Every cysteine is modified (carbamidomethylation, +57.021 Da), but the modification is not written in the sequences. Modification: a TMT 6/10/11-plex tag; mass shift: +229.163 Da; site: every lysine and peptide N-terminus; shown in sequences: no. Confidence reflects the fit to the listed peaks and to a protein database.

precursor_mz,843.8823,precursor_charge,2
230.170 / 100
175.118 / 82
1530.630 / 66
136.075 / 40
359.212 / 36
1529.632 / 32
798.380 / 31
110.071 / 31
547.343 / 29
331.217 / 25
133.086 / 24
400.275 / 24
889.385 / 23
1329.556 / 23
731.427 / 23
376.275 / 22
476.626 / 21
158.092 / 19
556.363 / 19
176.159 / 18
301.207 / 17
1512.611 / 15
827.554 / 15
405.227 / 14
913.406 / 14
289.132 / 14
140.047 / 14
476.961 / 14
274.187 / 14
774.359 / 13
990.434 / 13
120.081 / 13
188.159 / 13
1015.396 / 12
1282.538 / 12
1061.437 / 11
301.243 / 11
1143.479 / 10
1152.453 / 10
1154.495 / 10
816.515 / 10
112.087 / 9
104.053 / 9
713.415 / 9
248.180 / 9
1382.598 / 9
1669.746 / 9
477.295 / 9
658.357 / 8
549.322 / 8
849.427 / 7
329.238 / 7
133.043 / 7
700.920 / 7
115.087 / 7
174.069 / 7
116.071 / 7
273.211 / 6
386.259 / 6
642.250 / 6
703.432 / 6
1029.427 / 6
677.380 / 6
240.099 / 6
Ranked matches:
1. EWNDDTYEVMR, 99%
Monoisotopic mass: 1685.7558 Da | Mass error: -3.4 ppm | Intensity explained: 41% | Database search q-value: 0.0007 | From protein: Deoxyribonuclease TATDN1 (NEMVEDRAFT_v1g207596, A7S6K3) | Precursor neutral mass: 1685.750 Da | Stretches of unproven order: W2-D4, Y7-E8, V9-M10
Assigned peaks: y1 175.12, y3 405.23, y6 798.38, y7 913.41, b1 359.21, b4 774.36, b5 889.39, b6 990.43, b8 1282.54, y1-NH3 158.09, y2-NH3 289.13, a1 331.22, imm. M 104.05, imm. R-NH3 112.09, imm. Y 136.08, intact tag 230.17

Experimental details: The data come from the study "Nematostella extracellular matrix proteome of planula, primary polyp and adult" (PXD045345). The biological material was derived from Nematostella vectensis. Conditions of this sample: material: decellularized mesoglea (extracellular matrix). Proteolysis was carried out with trypsin. Tandem mass spectra were obtained on Q Exactive.